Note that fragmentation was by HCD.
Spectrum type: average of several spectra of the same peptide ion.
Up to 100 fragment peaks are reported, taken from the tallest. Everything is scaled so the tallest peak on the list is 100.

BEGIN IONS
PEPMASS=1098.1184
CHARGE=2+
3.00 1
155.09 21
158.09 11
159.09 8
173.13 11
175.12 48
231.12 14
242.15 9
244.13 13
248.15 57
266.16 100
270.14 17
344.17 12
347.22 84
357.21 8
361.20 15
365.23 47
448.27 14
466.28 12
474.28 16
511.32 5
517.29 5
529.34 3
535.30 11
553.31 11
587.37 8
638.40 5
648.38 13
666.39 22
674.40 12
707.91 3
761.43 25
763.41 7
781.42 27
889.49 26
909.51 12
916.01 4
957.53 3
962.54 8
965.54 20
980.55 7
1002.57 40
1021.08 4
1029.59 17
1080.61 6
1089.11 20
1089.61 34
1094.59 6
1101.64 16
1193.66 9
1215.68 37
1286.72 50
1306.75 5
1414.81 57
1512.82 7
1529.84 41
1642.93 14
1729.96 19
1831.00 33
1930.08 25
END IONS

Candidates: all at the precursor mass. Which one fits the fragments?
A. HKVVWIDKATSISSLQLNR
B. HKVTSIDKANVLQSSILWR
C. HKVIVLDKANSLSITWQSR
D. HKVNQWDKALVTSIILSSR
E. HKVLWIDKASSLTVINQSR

B = HKVTSIDKANVLQSSILWR.

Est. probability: 99%
Assignments:
- y1, 175.12
- y2, 361.20
- y3, 474.28
- y4, 587.37
- y5, 674.40
- y6, 761.43
- y7, 889.49
- y8, 1002.57
- y9, 1101.64
- y10, 1215.68
- y11, 1286.72
- y12, 1414.81
- y12 2+, 707.91
- y13, 1529.84
- y14, 1642.93
- y15, 1729.96
- y16, 1831.00
- y16 2+, 916.01
- y17, 1930.08
- y17 2+, 965.54
- y18 2+, 1029.59
- b2, 266.16
- b3, 365.23
- b4, 466.28
- b5, 553.31
- b6, 666.39
- b7, 781.42
- b8, 909.51
- b9, 980.55
- b10, 1094.59
- b11, 1193.66
- b12, 1306.75
- y1-NH3, 158.09
- y2-NH3, 344.17
- y13-NH3, 1512.82
- y18-NH3 2+, 1021.08
- b2-H2O, 248.15
- b3-H2O, 347.22
- b4-H2O, 448.27
- b5-H2O, 535.30
- b6-H2O, 648.38
- b7-H2O, 763.41
- b9-H2O, 962.54
- a6, 638.40
- parent-H2O 2+, 1089.11
- parent-NH3 2+, 1089.61
- internal LQ, 242.15
- internal DK, 244.13
- internal IDK, 357.21
- imm W, 159.09